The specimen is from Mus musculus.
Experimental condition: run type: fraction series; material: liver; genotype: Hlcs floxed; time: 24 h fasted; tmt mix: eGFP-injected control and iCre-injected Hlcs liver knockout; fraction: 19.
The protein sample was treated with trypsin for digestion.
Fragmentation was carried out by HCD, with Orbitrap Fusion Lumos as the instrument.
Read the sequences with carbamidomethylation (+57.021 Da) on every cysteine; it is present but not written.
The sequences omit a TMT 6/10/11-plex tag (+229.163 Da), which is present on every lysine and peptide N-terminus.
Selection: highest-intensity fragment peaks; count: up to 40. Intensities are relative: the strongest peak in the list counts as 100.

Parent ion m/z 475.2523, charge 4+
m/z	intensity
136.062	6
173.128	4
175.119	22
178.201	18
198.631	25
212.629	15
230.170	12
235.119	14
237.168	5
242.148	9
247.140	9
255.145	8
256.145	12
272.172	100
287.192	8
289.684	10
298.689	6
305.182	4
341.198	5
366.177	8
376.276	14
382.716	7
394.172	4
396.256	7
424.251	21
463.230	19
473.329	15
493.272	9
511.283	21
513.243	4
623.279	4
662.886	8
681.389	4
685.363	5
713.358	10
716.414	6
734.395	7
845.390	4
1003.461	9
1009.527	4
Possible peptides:
- GHSLGTASSHPHIDPR: fairly high, 90%
Mods: only the fixed ones
Molecular formula: C78[13C]4H129N26[15N]O25
Matched intensity: 65%
Backbone bonds with an ion: 7 of 15
From protein: Deubiquitinating protein VCPIP1 (Vcpip1, Q8CDG3)
Protein positions: 1028-1043
Neutral mass: 1896.980 Da
Assigned peaks:
| m/z | ion |
|---|---|
| 175.119 | y1 |
| 212.629 | b2++ |
| 230.170 | intact tag |
| 235.119 | internal-HP |
| 247.140 | b3-H2O++ |
| 255.145 | y2-NH3 |
| 256.145 | b3++ |
| 272.172 | y2 |
| 287.192 | b1 |
| 341.198 | b5++ |
| 366.177 | internal-HID |
| 382.716 | b6-H2O++ |
| 396.256 | a2 |
| 424.251 | b2 |
| 463.230 | internal-PHID |
| 493.272 | b3-H2O |
| 511.283 | b3 |
| 681.389 | b5 |
| 734.395 | y6 |
| 1009.527 | b9-H2O |